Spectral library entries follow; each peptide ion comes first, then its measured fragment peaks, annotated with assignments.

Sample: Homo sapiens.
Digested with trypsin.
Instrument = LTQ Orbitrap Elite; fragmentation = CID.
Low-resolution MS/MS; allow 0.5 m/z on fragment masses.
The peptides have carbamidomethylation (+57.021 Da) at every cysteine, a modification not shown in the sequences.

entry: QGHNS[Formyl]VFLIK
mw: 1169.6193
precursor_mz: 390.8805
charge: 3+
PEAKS
{120.15, 4} <immonium F>
{124.19, 2}
{129.08, 5}
{130.16, 3}
{147.17, 8} <y1>
{153.20, 2}
{169.17, 2}
{189.03, 2}
{210.18, 7}
{216.56, 4}
{219.01, 2}
{244.90, 5}
{257.67, 2}
{260.77, 13} <y4++>
{267.85, 7}
{272.03, 9}
{274.71, 2}
{276.60, 2}
{280.72, 24}
{289.18, 3}
{294.34, 9}
{295.17, 2}
{303.53, 25}
{304.18, 5}
{305.14, 3}
{306.30, 2}
{312.22, 11}
{317.69, 4}
{338.50, 2}
{350.55, 3}
{353.80, 2}
{354.66, 2}
{358.74, 2}
{400.19, 2}
{415.87, 2}
{424.67, 4}
{447.17, 2}
{456.30, 3} <b8++>
{456.98, 2}
{458.44, 3}
{460.37, 2}
{469.76, 4}
{483.30, 3}
{484.36, 2}
{488.56, 6}
{489.25, 2}
{495.95, 2}
{520.38, 40} <y4>
{521.60, 10}
{522.33, 5}
{535.32, 5}
{557.43, 4}
{569.05, 4}
{577.50, 100}
{578.79, 3}
{619.53, 4} <y5>
{620.45, 2} <y5 isotope>
{633.43, 4}
{634.35, 5}
{716.60, 2}
{734.48, 4} <y6>
{780.97, 3}
{893.52, 3}
{894.63, 4}
$$$$
Confidence: 0.85